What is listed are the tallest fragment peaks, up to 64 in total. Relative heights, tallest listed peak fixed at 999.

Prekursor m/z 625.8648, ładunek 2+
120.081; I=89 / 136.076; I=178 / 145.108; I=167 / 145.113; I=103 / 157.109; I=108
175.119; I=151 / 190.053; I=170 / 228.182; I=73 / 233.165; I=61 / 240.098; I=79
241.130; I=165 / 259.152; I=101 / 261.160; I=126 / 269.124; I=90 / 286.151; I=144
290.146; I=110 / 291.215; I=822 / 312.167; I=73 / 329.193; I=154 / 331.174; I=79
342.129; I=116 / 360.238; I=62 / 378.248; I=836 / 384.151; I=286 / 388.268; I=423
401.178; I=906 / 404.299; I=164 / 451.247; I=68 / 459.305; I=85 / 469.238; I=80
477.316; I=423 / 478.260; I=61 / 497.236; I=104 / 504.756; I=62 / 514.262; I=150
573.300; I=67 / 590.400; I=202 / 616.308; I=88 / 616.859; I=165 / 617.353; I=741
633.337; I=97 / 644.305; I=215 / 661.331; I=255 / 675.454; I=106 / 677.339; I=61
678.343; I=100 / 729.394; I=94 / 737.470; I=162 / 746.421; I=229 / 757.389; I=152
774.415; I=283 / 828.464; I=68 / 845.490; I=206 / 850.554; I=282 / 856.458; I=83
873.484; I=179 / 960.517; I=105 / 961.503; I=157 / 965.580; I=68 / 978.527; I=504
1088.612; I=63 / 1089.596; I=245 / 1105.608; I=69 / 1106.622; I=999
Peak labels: 291.215 y1+ +K[iTRAQ4plex], 378.248 y2+ +S, 477.316 y3+ +V, 590.400 y4+ +I, 737.470 y5+ +F, 850.554 y6+ +L, 965.580 y7+ +D, 286.151 b2+ +RE, 401.178 b3+ +D, 514.262 b4+ +L, 661.331 b5+ +F, 774.415 b6+ +I, 873.484 b7+ +V, 960.517 b8+ +S, 360.238 y2-H2O+, 459.305 y3-H2O+, 269.124 b2-NH3+, 384.151 b3-NH3+, 497.236 b4-NH3+, 644.305 b5-NH3+, 757.389 b6-NH3+, 856.458 b7-NH3+, 633.337 a5+, 746.421 a6+, 845.490 a7+, 616.859 prec-H2O++, 617.353 prec-NH3++, 233.165 int LF-CO, 261.160 int LF, 120.081 Imm-F, 145.108 intact tag
Best match: REDLFIVSK[iTRAQ4plex] (firm)
Mods: an iTRAQ 4-plex tag on K9; Formula: C54[13C]3H95N14[15N]O16; Calculated mass: 1249.7152 Da; Share of listed intensity explained: 60%; Bonds covered: 7 of 8; Residues the ladder does not order: R1-E2

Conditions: The sample derives from Mus musculus. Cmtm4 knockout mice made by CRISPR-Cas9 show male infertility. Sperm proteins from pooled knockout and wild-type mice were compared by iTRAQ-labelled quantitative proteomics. Pooled sperm proteins reduced with DTT, alkylated with iodoacetamide, trypsin digested overnight, iTRAQ labelled; analysed on a Q Exactive. Proteins were subjected to digestion with trypsin. The experiment used Q Exactive as its mass spectrometer.